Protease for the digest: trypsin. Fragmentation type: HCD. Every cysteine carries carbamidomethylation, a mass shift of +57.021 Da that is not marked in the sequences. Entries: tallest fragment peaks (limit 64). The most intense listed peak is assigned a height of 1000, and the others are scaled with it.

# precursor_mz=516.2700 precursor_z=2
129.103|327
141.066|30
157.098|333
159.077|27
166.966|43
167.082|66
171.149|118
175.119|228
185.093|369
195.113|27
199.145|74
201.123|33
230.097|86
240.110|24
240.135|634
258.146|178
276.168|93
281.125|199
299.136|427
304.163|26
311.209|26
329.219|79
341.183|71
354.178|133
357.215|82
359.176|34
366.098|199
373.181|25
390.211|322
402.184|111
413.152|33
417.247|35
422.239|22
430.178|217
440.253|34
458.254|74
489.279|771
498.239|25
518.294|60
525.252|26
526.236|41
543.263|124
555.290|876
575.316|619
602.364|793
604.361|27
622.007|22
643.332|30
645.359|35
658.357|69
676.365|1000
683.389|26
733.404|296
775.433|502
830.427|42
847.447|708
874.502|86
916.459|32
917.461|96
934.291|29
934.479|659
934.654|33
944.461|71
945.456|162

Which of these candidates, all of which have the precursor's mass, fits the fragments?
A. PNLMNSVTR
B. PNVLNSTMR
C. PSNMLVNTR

It's C: PSNMLVNTR. Matches (b and y ions) = 4 for A, 2 for B and 12 for C.

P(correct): 99%
Assigned peaks: 157.098 (a2), 167.082 (b2-H2O), 175.119 (y1), 185.093 (b2), 276.168 (y2), 281.125 (b3-H2O), 299.136 (b3), 359.176 (internal-NML), 373.181 (y3-NH3), 390.211 (y3), 402.184 (a4), 413.152 (b4-NH3), 430.178 (b4), 489.279 (y4), 525.252 (b5-H2O), 526.236 (b5-NH3), 543.263 (b5), 602.364 (y5), 733.404 (y6), 830.427 (y7-NH3), 847.447 (y7), 917.461 (y8-NH3), 934.479 (y8)